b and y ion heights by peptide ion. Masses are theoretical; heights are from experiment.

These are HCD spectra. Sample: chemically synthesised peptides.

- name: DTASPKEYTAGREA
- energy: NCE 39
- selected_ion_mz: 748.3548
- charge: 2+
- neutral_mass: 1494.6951
m/z (Th),relative abundance,Ion
217.08,0.616,b2
219.10,0.014,y2
288.12,0.233,b3
375.15,0.110,b4
375.20,0.041,y3
432.22,0.219,y4
503.26,0.301,y5
512.76,0.260,y9^2+
561.28,0.425,y10^2+
604.30,0.479,y6
604.80,0.137,y11^2+
639.31,0.014,b12^2+
640.32,0.027,y12^2+
690.84,0.041,y13^2+
703.83,0.014,b13^2+
729.34,0.041,b7
767.37,0.973,y7
896.41,1.000,y8
1024.51,0.356,y9
1121.56,0.932,y10
1208.59,0.178,y11
1279.63,0.055,y12

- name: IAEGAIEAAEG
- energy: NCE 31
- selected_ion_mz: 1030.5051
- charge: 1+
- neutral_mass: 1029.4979
m/z (Th),relative abundance,Ion
185.13,0.120,b2
276.12,0.040,y3
314.17,0.370,b3
347.16,0.060,y4
371.19,0.340,b4
442.23,1.000,b5
476.20,0.050,y5
555.31,0.200,b6
684.36,0.200,b7
755.39,0.200,b8
826.43,0.090,b9

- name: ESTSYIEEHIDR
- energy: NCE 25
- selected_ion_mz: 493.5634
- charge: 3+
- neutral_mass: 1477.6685
m/z (Th),relative abundance,Ion
175.12,0.060,y1
217.08,0.040,b2
270.65,0.040,y4^2+
290.15,0.040,y2
335.17,0.080,y5^2+
399.69,0.280,y6^2+
403.23,0.060,y3
456.23,1.000,y7^2+
537.76,0.920,y8^2+
540.29,0.100,y4
581.28,0.790,y9^2+
631.80,0.280,y10^2+
669.33,0.110,y5
675.32,0.070,y11^2+
798.37,0.200,y6
911.46,0.060,y7
1074.52,0.010,y8

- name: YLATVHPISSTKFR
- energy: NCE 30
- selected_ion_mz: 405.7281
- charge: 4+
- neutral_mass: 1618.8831
m/z (Th),relative abundance,Ion
175.12,0.230,y1
225.64,0.020,y3^2+
276.17,0.070,y4^2+
277.15,0.150,b2
312.52,0.050,y8^3+
319.68,0.040,y5^2+
322.19,0.260,y2
358.20,0.330,y9^3+
363.20,0.140,y6^2+
391.22,0.110,y10^3+
419.74,0.090,y7^2+
424.91,0.130,y11^3+
448.59,0.210,y12^3+
450.28,0.180,y3
468.27,1.000,y8^2+
536.80,0.640,y9^2+
548.31,0.030,b5
551.33,0.160,y4
636.86,0.220,y11^2+
638.36,0.190,y5
672.38,0.240,y12^2+
725.39,0.660,y6
838.48,0.190,y7
935.53,0.980,y8
1072.59,0.030,y9

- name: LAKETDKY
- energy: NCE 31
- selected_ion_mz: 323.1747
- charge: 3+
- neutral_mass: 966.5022
m/z (Th),relative abundance,Ion
182.08,1.000,y1
185.13,0.080,b2
310.18,0.840,y2
392.20,0.670,y6^2+
425.20,0.370,y3
427.72,0.540,y7^2+
442.27,0.030,b4
526.25,0.470,y4
655.29,0.930,y5
783.39,0.090,y6

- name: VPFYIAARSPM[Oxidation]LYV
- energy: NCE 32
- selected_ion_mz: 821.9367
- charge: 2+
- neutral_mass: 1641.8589
m/z (Th),relative abundance,Ion
118.09,0.040,y1
197.13,0.920,b2
281.15,0.530,y2
344.20,0.610,b3
503.28,0.050,b9^2+
507.26,0.520,b4
551.81,0.040,b10^2+
620.34,0.190,b5
625.32,0.690,b11^2+
638.32,0.110,y5
681.87,0.260,b12^2+
691.38,0.080,b6
725.35,0.040,y6
763.40,0.050,b13^2+
772.40,0.110,y13^2+
881.45,0.200,y7
918.52,0.180,b8
952.49,0.430,y8
1005.55,0.190,b9
1023.53,1.000,y9
1102.60,0.050,b10
1136.61,0.770,y10
1249.64,0.150,b11
1299.68,0.620,y11
1362.72,0.120,b12
1446.74,0.440,y12
1543.80,0.040,y13

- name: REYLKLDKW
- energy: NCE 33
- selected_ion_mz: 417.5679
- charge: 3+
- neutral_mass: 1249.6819
m/z (Th),relative abundance,Ion
205.10,0.200,y1
281.16,0.020,y4^2+
286.15,0.350,b2
333.19,0.290,y2
345.20,0.060,y5^2+
345.70,0.040,b5^2+
402.24,0.210,b6^2+
448.22,0.260,y3
449.21,1.000,b3
459.76,0.230,b7^2+
483.28,0.010,y7^2+
523.80,0.290,b8^2+
561.30,0.300,y4
562.30,0.790,b4
689.40,0.180,y5
690.39,0.390,b5
803.48,0.100,b6
918.50,0.160,b7

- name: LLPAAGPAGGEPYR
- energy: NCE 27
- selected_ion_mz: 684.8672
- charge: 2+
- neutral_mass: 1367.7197
m/z (Th),relative abundance,Ion
227.18,0.030,b2
423.71,0.020,y8^2+
435.24,0.020,y3
452.22,0.010,y9^2+
466.30,0.020,b5
487.74,0.010,y10^2+
523.32,0.010,b6
571.78,1.000,y12^2+
628.33,0.020,y13^2+
678.32,0.030,y6
846.41,0.100,y8
903.43,0.120,y9
974.47,0.090,y10
1045.51,0.040,y11
1142.56,0.090,y12

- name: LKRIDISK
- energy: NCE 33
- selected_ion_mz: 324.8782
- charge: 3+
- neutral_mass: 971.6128
m/z (Th),relative abundance,Ion
147.11,1.000,y1
199.65,0.050,b3^2+
234.14,0.950,y2
313.70,0.240,b5^2+
347.23,0.260,y3
366.22,0.190,y6^2+
398.29,0.170,b3
430.27,0.630,y7^2+
462.26,0.080,y4
511.37,0.050,b4
575.34,0.070,y5
626.40,0.960,b5
731.44,0.310,y6

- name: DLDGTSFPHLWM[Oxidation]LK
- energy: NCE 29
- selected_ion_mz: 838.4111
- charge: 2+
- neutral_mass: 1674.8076
m/z (Th),relative abundance,Ion
147.11,0.240,y1
229.12,0.190,b2
260.20,0.200,y2
344.15,0.100,b3
407.23,0.110,y3
470.76,0.210,y7^2+
502.21,0.070,b5
587.81,0.070,y9^2+
589.25,0.070,b6
593.31,0.230,y4
666.84,0.270,y11^2+
724.36,0.260,y12^2+
940.51,1.000,y7
970.43,0.070,b9
1087.58,0.230,y8
1174.61,0.220,y9

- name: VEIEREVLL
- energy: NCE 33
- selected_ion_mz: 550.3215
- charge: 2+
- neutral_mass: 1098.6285
m/z (Th),relative abundance,Ion
132.10,0.270,y1
229.12,0.460,b2
245.19,0.200,y2
342.20,0.020,b3
378.70,0.090,b6^2+
471.24,0.020,b4
627.35,0.170,b5
629.40,0.070,y5
756.39,0.460,b6
758.44,0.300,y6
855.46,0.730,b7
871.52,1.000,y7
968.54,0.350,b8
1000.57,0.340,y8